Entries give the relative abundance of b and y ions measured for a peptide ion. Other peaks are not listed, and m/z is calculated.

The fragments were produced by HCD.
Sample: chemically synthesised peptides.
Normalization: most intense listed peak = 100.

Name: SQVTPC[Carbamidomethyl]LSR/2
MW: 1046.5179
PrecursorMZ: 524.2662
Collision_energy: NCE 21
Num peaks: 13
175.1190 2 y1
216.0979 97 b2
262.1510 2 y2
315.1663 41 b3
316.6629 3 y5^2
367.1867 2 y6^2
416.2140 36 b4
416.7209 2 y7^2
480.7502 3 y8^2
535.2657 2 y4
632.3185 89 y5
733.3661 83 y6
832.4346 100 y7

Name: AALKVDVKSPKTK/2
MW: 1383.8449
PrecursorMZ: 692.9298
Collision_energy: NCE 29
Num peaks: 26
143.0815 6 b2
147.1128 9 y1
248.1605 31 y2
256.1656 14 b3
376.2554 5 y3
384.2605 18 b4
473.3082 38 y4
483.3289 39 b5
501.3031 7 y9^2
560.3402 40 y5
565.3506 62 y10^2
569.3531 25 b11^2
598.3559 31 b6
619.8770 34 b12^2
621.8926 45 y11^2
657.4112 12 y12^2
688.4352 27 y6
697.4243 27 b7
787.5036 30 y7
825.5193 15 b8
902.5306 77 y8
912.5513 16 b9
1001.5990 100 y9
1129.6940 20 y10
1137.6990 12 b11
1242.7780 5 y11

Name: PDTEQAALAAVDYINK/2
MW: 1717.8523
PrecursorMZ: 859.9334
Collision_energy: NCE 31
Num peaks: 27
147.1128 22 y1
213.0870 72 b2
261.1557 96 y2
314.1347 80 b3
374.2398 38 y3
443.1772 73 b4
537.3031 65 y4
571.2358 59 b5
642.2729 54 b6
652.3301 54 y5
713.3101 58 b7
751.3985 37 y6
822.4356 62 y7
826.3941 33 b8
893.4727 100 y8
897.4312 22 b9
968.4683 15 b10
1006.5568 67 y9
1067.5367 7 b11
1077.5939 78 y10
1148.6310 60 y11
1182.5637 15 b12
1276.6896 26 y12
1345.6271 4 b13
1405.7322 13 y13
1506.7799 9 y14
1621.8068 5 y15

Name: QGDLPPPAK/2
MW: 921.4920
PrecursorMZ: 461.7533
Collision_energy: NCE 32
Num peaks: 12
147.1128 43 y1
186.0873 5 b2
218.1499 6 y2
255.1577 12 y5^2
301.1143 13 b3
315.2027 25 y3
412.2554 56 y4
414.1983 2 b4
509.3082 100 y5
622.3923 6 y6
737.4192 4 y7
794.4407 7 y8

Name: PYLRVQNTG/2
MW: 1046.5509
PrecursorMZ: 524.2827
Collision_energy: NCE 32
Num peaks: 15
177.0870 24 y2
261.1234 31 b2
265.6579 4 b4^2
291.1299 4 y3
374.2074 3 b3
379.2214 23 b6^2
436.2429 27 b7^2
486.7667 7 b8^2
530.3085 20 b4
629.3770 11 b5
674.3580 21 y6
757.4355 44 b6
787.4421 93 y7
871.4785 52 b7
950.5054 100 y8

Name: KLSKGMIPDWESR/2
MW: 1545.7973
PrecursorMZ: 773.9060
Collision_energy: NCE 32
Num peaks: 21
175.1190 8 y1
242.1863 11 b2
262.1510 26 y2
329.2183 11 b3
391.1936 3 y3
457.3133 14 b4
577.2729 57 y4
609.8004 10 y10^2
645.3752 8 b6
653.3165 19 y11^2
709.8585 6 y12^2
758.4593 23 b7
789.3526 100 y6
902.4366 22 y7
970.5390 7 b9
1033.4772 16 y8
1090.4987 84 y9
1218.5936 17 y10
1285.6609 4 b11
1305.6256 35 y11
1418.7097 7 y12

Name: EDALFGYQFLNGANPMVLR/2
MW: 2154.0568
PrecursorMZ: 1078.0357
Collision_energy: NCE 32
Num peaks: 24
175.1190 25 y1
245.0768 26 b2
288.2030 31 y2
316.1139 94 b3
387.2714 15 y3
429.1980 24 b4
518.3119 4 y4
576.2664 6 b5
615.3647 74 y5
633.2878 7 b6
729.4076 38 y6
796.3512 6 b7
800.4447 16 y7
857.4662 66 y8
924.4098 5 b8
971.5091 100 y9
1071.4781 5 b9
1084.5931 76 y10
1231.6616 98 y11
1359.7202 70 y12
1522.7834 29 y13
1579.8049 82 y14
1726.8734 32 y15
1839.9574 2 y16

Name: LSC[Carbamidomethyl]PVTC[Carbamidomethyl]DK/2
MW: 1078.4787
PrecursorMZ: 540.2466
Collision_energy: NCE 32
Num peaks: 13
147.1128 4 y1
201.1234 7 b2
262.1397 3 y2
360.1733 13 y6^2
361.1540 3 b3
422.1704 12 y3
440.1886 25 y7^2
458.2068 4 b4
523.2181 33 y4
622.2865 11 y5
719.3392 100 y6
879.3699 18 y7
966.4019 17 y8

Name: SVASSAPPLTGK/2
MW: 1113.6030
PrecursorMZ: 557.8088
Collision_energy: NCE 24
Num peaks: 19
187.1077 66 b2
204.1343 4 y2
258.1448 31 b3
305.1819 5 y3
306.6894 3 y6^2
345.1768 11 b4
385.7240 2 y8^2
429.2400 3 y9^2
432.2089 4 b5
464.7585 10 y10^2
503.2460 10 b6
515.3188 4 y5
612.3715 100 y6
683.4086 28 y7
770.4407 33 y8
810.4356 1 b9
857.4727 42 y9
911.4833 2 b10
928.5098 75 y10

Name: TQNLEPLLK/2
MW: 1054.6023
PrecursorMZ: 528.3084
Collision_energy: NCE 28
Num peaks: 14
147.1128 8 y1
230.1135 59 b2
260.1969 6 y2
344.1565 8 b3
373.2809 1 y3
457.2405 4 b4
470.3337 48 y4
477.7846 5 y8^2
586.2831 3 b5
599.3763 19 y5
712.4603 20 y6
796.4199 1 b7
826.5033 100 y7
954.5618 2 y8

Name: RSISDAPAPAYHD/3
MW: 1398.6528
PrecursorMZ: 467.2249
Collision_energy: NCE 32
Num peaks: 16
134.0448 5 y1
271.1037 36 y2
301.6321 25 y5^2
315.6639 4 b6^2
357.2245 4 b3
364.1903 2 b7^2
385.6770 6 y7^2
434.1670 13 y3
444.2565 4 b4
505.2041 11 y4
559.2834 100 b5
602.2569 57 y5
630.3206 93 b6
673.2940 10 y6
770.3468 7 y7
798.4105 6 b8

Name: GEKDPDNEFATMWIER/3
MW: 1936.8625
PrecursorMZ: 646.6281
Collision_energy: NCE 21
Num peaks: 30
175.1190 14 y1
187.0713 6 b2
302.1661 7 y4^2
304.1616 19 y2
367.6863 11 y5^2
378.6616 3 b7^2
417.2456 29 y3
418.2102 19 y6^2
430.1932 9 b4
443.1829 31 b8^2
453.7287 7 y7^2
516.7171 39 b9^2
527.2629 14 y8^2
552.2357 47 b10^2
602.7595 40 b11^2
603.3250 100 y4
642.2729 7 b6
668.2797 19 b12^2
734.3654 51 y5
756.3159 11 b7
761.3194 7 b13^2
817.8614 3 b14^2
835.4131 94 y6
876.4065 10 y14^2
885.3585 52 b8
906.4502 80 y7
1032.4269 12 b9
1053.5186 30 y8
1103.4640 13 b10
1204.5117 8 b11

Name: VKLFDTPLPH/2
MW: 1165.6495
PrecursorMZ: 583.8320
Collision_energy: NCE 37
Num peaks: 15
156.0768 40 y1
228.1707 16 b2
253.1295 100 y2
341.2547 11 b3
366.2136 3 y3
463.2664 16 y4
488.3231 1 b4
534.2979 4 y9^2
564.3140 13 y5
603.3501 2 b5
679.3409 4 y6
704.3978 2 b6
826.4094 12 y7
914.5346 3 b8
939.4935 16 y8

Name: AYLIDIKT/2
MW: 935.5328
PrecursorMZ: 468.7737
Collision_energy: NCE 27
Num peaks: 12
120.0655 6 y1
235.1077 89 b2
248.1605 36 y2
348.1918 23 b3
351.7234 4 y6^2
361.2445 26 y3
461.2758 3 b4
476.2715 36 y4
576.3028 4 b5
589.3555 55 y5
702.4396 100 y6
865.5029 9 y7